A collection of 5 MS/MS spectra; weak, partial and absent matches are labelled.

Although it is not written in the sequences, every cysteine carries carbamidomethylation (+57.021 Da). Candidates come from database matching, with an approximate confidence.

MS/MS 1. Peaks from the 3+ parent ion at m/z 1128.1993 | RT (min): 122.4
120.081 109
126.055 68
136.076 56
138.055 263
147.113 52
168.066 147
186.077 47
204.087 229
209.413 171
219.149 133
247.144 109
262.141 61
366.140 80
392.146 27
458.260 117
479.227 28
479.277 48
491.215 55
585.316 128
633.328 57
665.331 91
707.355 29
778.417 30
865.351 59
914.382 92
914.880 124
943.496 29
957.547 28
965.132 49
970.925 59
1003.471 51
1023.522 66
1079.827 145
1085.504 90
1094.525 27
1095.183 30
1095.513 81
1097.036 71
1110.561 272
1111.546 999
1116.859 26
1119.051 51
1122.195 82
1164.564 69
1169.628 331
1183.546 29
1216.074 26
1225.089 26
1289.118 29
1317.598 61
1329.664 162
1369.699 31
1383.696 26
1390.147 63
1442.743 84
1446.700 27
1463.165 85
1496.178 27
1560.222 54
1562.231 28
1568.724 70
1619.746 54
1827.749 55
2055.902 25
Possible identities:
#1 VFEDLSDEAERDEYELLCPDNTRKPVDK - fairly confident
Ion assignments:
120.081 109 imm F
126.055 68 unassigned
136.076 56 imm Y
138.055 263 unassigned
147.113 52 y_1
168.066 147 unassigned
186.077 47 unassigned
204.087 229 unassigned
209.413 171 unassigned
219.149 133 a_2
247.144 109 b_2
262.141 61 y_2
366.140 80 unassigned
392.146 27 int. FED
458.260 117 y_4
479.227 28 unassigned
479.277 48 y_8^2
491.215 55 b_4
585.316 128 y_10^2
633.328 57 unassigned
665.331 91 y_11^2
707.355 29 unassigned
778.417 30 y_13^2
865.351 59 unassigned
914.382 92 b_15^2
914.880 124 b_15^2 isotope
943.496 29 unassigned
957.547 28 y_8
965.132 49 unassigned
970.925 59 b_16^2
1003.471 51 unassigned
1023.522 66 unassigned
1079.827 145 unassigned
1085.504 90 unassigned
1094.525 27 unassigned
1095.183 30 unassigned
1095.513 81 unassigned
1097.036 71 unassigned
1110.561 272 unassigned
1111.546 999 unassigned
1116.859 26 unassigned
1119.051 51 unassigned
1122.195 82 precursor-H2O^3
1164.564 69 unassigned
1169.628 331 y_10
1183.546 29 unassigned
1216.074 26 y_20-NH3^2
1225.089 26 unassigned
1289.118 29 y_21^2
1317.598 61 unassigned
1329.664 162 y_11
1369.699 31 unassigned
1383.696 26 unassigned
1390.147 63 y_23^2
1442.743 84 y_12
1446.700 27 y_24^2
1463.165 85 b_24^2
1496.178 27 unassigned
1560.222 54 y_26-NH3^2
1562.231 28 unassigned
1568.724 70 y_26^2
1619.746 54 unassigned
1827.749 55 b_15
2055.902 25 unassigned

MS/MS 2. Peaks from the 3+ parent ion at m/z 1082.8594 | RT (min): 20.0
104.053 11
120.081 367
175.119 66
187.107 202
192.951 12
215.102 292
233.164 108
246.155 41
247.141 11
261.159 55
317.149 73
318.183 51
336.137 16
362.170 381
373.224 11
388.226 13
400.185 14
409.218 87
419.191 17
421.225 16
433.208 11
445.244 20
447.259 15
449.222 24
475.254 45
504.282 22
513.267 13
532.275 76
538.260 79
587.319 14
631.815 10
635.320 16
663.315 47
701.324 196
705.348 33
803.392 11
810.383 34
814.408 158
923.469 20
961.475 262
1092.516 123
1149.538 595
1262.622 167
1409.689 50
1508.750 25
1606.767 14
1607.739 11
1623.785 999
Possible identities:
#1 VESKDVCKNYAEAKDVFLGMFLYEYAR at M+1 - fairly confident
Ion assignments:
104.053 11 imm M
120.081 367 imm F
175.119 66 y_1
187.107 202 int. DV-CO
192.951 12 unassigned
215.102 292 int. DV
233.164 108 int. FL-CO
246.155 41 y_2
247.141 11 unassigned
261.159 55 int. FL
317.149 73 unassigned
318.183 51 int. FLG
336.137 16 int. GMF
362.170 381 int. DVF
373.224 11 unassigned
388.226 13 unassigned
400.185 14 unassigned
409.218 87 y_3
419.191 17 unassigned
421.225 16 unassigned
433.208 11 unassigned
445.244 20 unassigned
447.259 15 unassigned
449.222 24 int. FLGM
475.254 45 int. DVFL
504.282 22 unassigned
513.267 13 unassigned
532.275 76 unassigned
538.260 79 y_4
587.319 14 unassigned
631.815 10 y_10^2
635.320 16 unassigned
663.315 47 unassigned
701.324 196 y_5
705.348 33 y_11^2
803.392 11 unassigned
810.383 34 unassigned
814.408 158 y_6
923.469 20 unassigned
961.475 262 y_7
1092.516 123 y_8
1149.538 595 y_9
1262.622 167 y_10
1409.689 50 y_11
1508.750 25 y_12
1606.767 14 y_13-NH3
1607.739 11 unassigned
1623.785 999 y_13

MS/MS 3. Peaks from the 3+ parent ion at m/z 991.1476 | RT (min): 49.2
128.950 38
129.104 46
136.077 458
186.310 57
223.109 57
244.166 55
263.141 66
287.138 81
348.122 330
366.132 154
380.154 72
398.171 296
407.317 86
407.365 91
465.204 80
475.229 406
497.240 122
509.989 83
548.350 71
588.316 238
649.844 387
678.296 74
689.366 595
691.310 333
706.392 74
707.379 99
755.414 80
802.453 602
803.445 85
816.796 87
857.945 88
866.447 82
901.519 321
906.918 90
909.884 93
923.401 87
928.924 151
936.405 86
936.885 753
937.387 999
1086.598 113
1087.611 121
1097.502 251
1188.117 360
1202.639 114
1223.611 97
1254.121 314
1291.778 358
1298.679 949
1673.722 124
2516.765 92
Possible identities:
#1 MAMAASSSSVEKSYELPDGQVITIGNER at M+1 - fairly confident
Ion assignments:
128.950 38 unassigned
129.104 46 unassigned
136.077 458 imm Y
186.310 57 unassigned
223.109 57 unassigned
244.166 55 unassigned
263.141 66 unassigned
287.138 81 y_2-NH3
348.122 330 unassigned
366.132 154 unassigned
380.154 72 unassigned
398.171 296 int. PDGQ
407.317 86 unassigned
407.365 91 unassigned
465.204 80 unassigned
475.229 406 y_4
497.240 122 int. PDGQV
509.989 83 unassigned
548.350 71 unassigned
588.316 238 y_5
649.844 387 y_12^2
678.296 74 unassigned
689.366 595 y_6
691.310 333 unassigned
706.392 74 y_13^2
707.379 99 unassigned
755.414 80 unassigned
802.453 602 y_7
803.445 85 unassigned
816.796 87 unassigned
857.945 88 unassigned
866.447 82 unassigned
901.519 321 y_8
906.918 90 unassigned
909.884 93 unassigned
923.401 87 b_10
928.924 151 unassigned
936.405 86 unassigned
936.885 753 unassigned
937.387 999 unassigned
1086.598 113 y_10
1087.611 121 y_10 isotope
1097.502 251 unassigned
1188.117 360 unassigned
1202.639 114 unassigned
1223.611 97 unassigned
1254.121 314 unassigned
1291.778 358 unassigned
1298.679 949 y_12
1673.722 124 unassigned
2516.765 92 unassigned

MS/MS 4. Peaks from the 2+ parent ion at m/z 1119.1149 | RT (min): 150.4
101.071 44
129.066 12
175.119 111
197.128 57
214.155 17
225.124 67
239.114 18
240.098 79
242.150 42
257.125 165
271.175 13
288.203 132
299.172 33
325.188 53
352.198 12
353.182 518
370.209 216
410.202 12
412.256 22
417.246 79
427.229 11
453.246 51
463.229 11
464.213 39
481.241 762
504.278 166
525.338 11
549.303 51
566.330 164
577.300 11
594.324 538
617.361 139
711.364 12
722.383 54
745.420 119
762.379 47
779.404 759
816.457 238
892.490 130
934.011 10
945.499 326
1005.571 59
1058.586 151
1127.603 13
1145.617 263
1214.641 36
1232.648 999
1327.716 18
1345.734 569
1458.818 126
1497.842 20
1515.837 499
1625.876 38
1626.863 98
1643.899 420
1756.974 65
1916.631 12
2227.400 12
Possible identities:
#1 [-17.0265]-QLQQIQGLISSIEAQLSELR - confident
Ion assignments:
101.071 44 imm Q
129.066 12 unassigned
175.119 111 y_1
197.128 57 a_2
214.155 17 int. LQ-CO
225.124 67 b_2
239.114 18 unassigned
240.098 79 unassigned
242.150 42 int. LQ
257.125 165 int. QQ
271.175 13 y_2-NH3
288.203 132 y_2
299.172 33 int. IQG
325.188 53 a_3
352.198 12 unassigned
353.182 518 b_3
370.209 216 int. LQQ
410.202 12 unassigned
412.256 22 int. IQGL
417.246 79 y_3
427.229 11 int. QIQG
453.246 51 a_4
463.229 11 b_4-H2O
464.213 39 b_4-NH3
481.241 762 b_4
504.278 166 y_4
525.338 11 unassigned
549.303 51 unassigned
566.330 164 a_5
577.300 11 b_5-NH3
594.324 538 b_5
617.361 139 y_5
711.364 12 unassigned
722.383 54 b_6
745.420 119 y_6
762.379 47 b_7-NH3
779.404 759 b_7
816.457 238 y_7
892.490 130 b_8
934.011 10 y_17-H2O^2
945.499 326 y_8
1005.571 59 b_9
1058.586 151 y_9
1127.603 13 y_10-H2O
1145.617 263 y_10
1214.641 36 y_11-H2O
1232.648 999 y_11
1327.716 18 y_12-H2O
1345.734 569 y_12
1458.818 126 y_13
1497.842 20 unassigned
1515.837 499 y_14
1625.876 38 y_15-H2O
1626.863 98 y_15-NH3
1643.899 420 y_15
1756.974 65 y_16
1916.631 12 unassigned
2227.400 12 unassigned

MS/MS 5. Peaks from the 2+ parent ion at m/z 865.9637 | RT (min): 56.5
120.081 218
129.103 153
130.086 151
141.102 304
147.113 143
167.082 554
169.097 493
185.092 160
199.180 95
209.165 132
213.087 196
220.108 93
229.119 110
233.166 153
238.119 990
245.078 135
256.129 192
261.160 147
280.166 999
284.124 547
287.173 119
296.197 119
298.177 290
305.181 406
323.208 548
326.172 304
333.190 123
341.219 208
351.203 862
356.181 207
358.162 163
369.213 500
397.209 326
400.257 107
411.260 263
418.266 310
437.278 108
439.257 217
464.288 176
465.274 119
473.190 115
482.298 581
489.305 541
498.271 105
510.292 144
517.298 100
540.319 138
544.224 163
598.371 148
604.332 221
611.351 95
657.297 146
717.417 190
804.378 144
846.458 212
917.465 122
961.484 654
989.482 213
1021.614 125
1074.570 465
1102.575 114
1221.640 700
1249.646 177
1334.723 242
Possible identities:
#1 [+42.0106]-APSIVFIDEIDAIGTK - leaning
#2 [+42.0106]-APSVIFIDEIDAIGTK - doubtful
The peaks leave doubt about the order of one residue pair.
Ion assignments for the leading candidate:
120.081 218 imm F
129.103 153 y_1-H2O
130.086 151 y_1-NH3
141.102 304 unassigned
147.113 143 y_1
167.082 554 unassigned
169.097 493 unassigned
185.092 160 unassigned
199.180 95 unassigned
209.165 132 unassigned
213.087 196 unassigned
220.108 93 unassigned
229.119 110 unassigned
233.166 153 unassigned
238.119 990 unassigned
245.078 135 unassigned
256.129 192 unassigned
261.160 147 unassigned
280.166 999 int. PSI-H2O
284.124 547 unassigned
287.173 119 y_3-H2O
296.197 119 unassigned
298.177 290 int. PSI
305.181 406 y_3
323.208 548 unassigned
326.172 304 unassigned
333.190 123 unassigned
341.219 208 unassigned
351.203 862 unassigned
356.181 207 unassigned
358.162 163 int. IDE
369.213 500 unassigned
397.209 326 unassigned
400.257 107 y_4-H2O
411.260 263 unassigned
418.266 310 y_4
437.278 108 unassigned
439.257 217 unassigned
464.288 176 unassigned
465.274 119 unassigned
473.190 115 int. DEID
482.298 581 a_5
489.305 541 y_5
498.271 105 unassigned
510.292 144 b_5
517.298 100 unassigned
540.319 138 unassigned
544.224 163 unassigned
598.371 148 unassigned
604.332 221 y_6
611.351 95 unassigned
657.297 146 unassigned
717.417 190 y_7
804.378 144 unassigned
846.458 212 y_8
917.465 122 unassigned
961.484 654 y_9
989.482 213 unassigned
1021.614 125 unassigned
1074.570 465 y_10
1102.575 114 unassigned
1221.640 700 y_11
1249.646 177 unassigned
1334.723 242 unassigned

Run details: Sampled organism(s): Homo sapiens. Fragment ions were generated by HCD.